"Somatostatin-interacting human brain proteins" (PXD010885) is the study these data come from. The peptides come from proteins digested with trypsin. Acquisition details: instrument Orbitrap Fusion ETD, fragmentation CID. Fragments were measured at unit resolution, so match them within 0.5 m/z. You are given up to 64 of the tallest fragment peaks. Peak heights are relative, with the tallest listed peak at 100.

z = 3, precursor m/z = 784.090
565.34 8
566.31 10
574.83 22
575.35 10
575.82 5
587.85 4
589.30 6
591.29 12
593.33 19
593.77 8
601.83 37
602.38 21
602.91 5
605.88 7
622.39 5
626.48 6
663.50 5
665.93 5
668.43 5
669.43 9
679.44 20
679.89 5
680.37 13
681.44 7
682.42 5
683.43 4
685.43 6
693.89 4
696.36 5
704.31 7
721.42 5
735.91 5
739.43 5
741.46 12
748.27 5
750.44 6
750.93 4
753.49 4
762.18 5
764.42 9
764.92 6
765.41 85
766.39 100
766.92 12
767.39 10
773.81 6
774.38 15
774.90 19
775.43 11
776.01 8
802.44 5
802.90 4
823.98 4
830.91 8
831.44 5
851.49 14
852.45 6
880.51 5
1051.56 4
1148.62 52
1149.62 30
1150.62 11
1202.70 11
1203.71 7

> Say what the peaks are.
574.83 is y10++, 591.29 is y5, 601.83 is b8++, 693.89 is b10++, 704.31 is y6, 739.43 is y13++, 741.46 is b11-H2O++, 750.44 is b11++, 774.38 is b4, 823.98 is b12++, 851.49 is y7, 852.45 is y7 13C, 880.51 is b13++, 1051.56 is y9, 1148.62 is y10, 1149.62 is y10 13C, 1202.70 is b8, 1203.71 is b8 13C

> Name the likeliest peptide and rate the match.
NQK[iTRAQ8plex]VVEEAPSIFLDAETR
Chance of being right: 0.99

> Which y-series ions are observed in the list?
y5, y6, y7, y9, y10 and y13.

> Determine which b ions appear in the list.
b4, b8, b10, b11, b12 and b13.

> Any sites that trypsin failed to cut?
1, after K3.

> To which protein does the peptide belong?
Propionyl-CoA carboxylase alpha chain, mitochondrial (PCCA, P05165), residues 296 to 313.